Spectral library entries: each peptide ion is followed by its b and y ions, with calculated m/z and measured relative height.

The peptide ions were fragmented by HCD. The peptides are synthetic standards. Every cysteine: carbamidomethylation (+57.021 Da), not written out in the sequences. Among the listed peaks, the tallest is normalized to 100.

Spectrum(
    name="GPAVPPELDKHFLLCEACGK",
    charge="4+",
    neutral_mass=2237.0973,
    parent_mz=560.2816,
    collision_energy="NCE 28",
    moz=[147.113, 155.081, 204.134, 226.119, 325.187, 362.641, 364.165, 419.183, 422.240, 430.228, 435.202, 467.922, 519.293, 530.930, 549.260, 564.245, 606.296, 617.789, 638.646, 644.838, 648.335, 671.669, 681.836, 701.380, 724.275, 739.350, 795.892, 837.359, 860.413, 908.940, 950.443, 957.466, 1097.512, 1234.571],
    intensity=[1, 14, 2, 20, 8, 3, 3, 2, 2, 1, 5, 1, 1, 1, 1, 5, 7, 3, 100, 2, 1, 2, 5, 1, 13, 2, 3, 9, 2, 12, 3, 8, 2, 1],
    annotation=["y1", "b2", "y2", "b3", "b4", "y6++", "y3", "y7++", "b5", "b12+++", "y4", "b13+++", "b6", "y13+++", "y9++", "y5", "y15+++", "y10++", "y16+++", "b12++", "b7", "y17+++", "y11++", "b13++", "y6", "y12++", "y13++", "y7", "y14++", "y15++", "y8", "y16++", "y9", "y10"]
)

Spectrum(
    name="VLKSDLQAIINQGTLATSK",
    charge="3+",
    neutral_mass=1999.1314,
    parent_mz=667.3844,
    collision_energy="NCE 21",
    moz=[147.113, 213.160, 234.145, 335.193, 341.255, 392.732, 403.224, 406.230, 428.250, 460.246, 484.792, 516.788, 519.314, 541.334, 573.330, 598.356, 608.848, 620.361, 656.398, 662.385, 677.383, 690.896, 741.420, 784.456, 805.441, 833.480, 855.493, 884.004, 894.497, 919.484, 968.578, 1032.568, 1081.662, 1145.652],
    intensity=[5, 15, 16, 25, 6, 19, 10, 18, 86, 35, 88, 38, 15, 38, 14, 17, 10, 11, 9, 68, 91, 8, 6, 15, 36, 5, 79, 7, 5, 100, 55, 54, 14, 5],
    annotation=["y1", "b2", "y2", "y3", "b3", "b7++", "y8++", "y4", "b8++", "y9++", "b9++", "y10++", "y5", "b10++", "y11++", "b11++", "y12++", "y6", "b6", "b12++", "y7", "b13++", "b14++", "b7", "y8", "b16++", "b8", "b17++", "y17++", "y9", "b9", "y10", "b10", "y11"]
)

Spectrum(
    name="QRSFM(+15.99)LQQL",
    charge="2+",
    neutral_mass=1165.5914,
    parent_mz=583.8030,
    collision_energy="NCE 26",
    moz=[132.102, 260.160, 285.167, 333.655, 372.199, 388.219, 390.197, 454.226, 501.303, 518.256, 519.267, 666.303, 779.387, 907.445, 1035.504],
    intensity=[4, 30, 9, 15, 3, 5, 17, 42, 2, 38, 7, 36, 48, 100, 7],
    annotation=["y1", "y2", "b2", "b5++", "b3", "y3", "b6++", "b7++", "y4", "b8++", "b4", "b5", "b6", "b7", "b8"]
)

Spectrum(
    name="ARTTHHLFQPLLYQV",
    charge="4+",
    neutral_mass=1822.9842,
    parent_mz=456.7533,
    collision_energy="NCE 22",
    moz=[118.086, 246.145, 352.683, 364.861, 397.212, 409.225, 434.907, 472.602, 482.759, 522.292, 546.789, 595.315, 651.857, 704.359, 708.399, 732.429, 789.931],
    intensity=[30, 6, 3, 27, 20, 9, 13, 9, 17, 3, 83, 2, 70, 2, 100, 6, 12],
    annotation=["y1", "y2", "b6++", "b9+++", "b10+++", "b7++", "b11+++", "b12+++", "b8++", "y4", "b9++", "b10++", "b11++", "b6", "b12++", "y6", "b13++"]
)

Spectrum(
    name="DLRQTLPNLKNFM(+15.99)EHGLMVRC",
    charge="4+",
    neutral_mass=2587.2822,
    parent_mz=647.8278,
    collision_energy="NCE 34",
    moz=[179.048, 229.118, 307.666, 335.150, 436.715, 469.756, 565.258, 574.754, 590.346, 614.326, 621.301, 637.656, 678.343, 705.310, 727.410, 735.364, 735.364, 769.357, 825.899, 872.423, 927.470, 931.447, 938.505],
    intensity=[100, 19, 5, 5, 12, 4, 19, 4, 6, 36, 15, 5, 9, 14, 47, 33, 33, 14, 9, 11, 29, 10, 19],
    annotation=["y1", "b2", "b5++", "y2", "y7++", "b8++", "y4", "y9++", "b10++", "b5", "y15+++", "b16+++", "y5", "y11++", "b6", "y18+++", "y6", "y12++", "y13++", "y7", "b15++", "y15++", "b8"]
)